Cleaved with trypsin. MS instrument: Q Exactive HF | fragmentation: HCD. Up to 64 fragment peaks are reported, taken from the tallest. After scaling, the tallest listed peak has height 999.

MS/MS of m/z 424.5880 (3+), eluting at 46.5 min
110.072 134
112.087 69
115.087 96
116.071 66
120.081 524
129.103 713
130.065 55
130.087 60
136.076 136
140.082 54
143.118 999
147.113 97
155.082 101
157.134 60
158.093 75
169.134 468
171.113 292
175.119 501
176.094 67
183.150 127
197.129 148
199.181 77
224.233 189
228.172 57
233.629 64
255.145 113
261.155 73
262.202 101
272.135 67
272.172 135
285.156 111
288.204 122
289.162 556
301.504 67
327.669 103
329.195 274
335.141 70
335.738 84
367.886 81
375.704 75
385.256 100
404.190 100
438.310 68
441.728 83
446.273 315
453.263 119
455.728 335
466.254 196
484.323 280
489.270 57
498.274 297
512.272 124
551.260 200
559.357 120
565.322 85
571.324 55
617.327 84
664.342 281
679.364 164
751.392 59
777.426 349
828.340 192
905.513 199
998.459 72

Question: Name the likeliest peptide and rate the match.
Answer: AVPVKLLFDNR
Posterior probability: 99%

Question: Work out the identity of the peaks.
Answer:
112.087  immonium R-NH3
120.081  immonium F
143.118  a2
158.093  y1-NH3
171.113  b2
175.119  y1
272.135  y2-NH3
289.162  y2
367.886  y9 3+
404.190  y3
438.310  int PVKL
453.263  y7 2+
489.270  int LLFD
551.260  y4
664.342  y5
777.426  y6
905.513  y7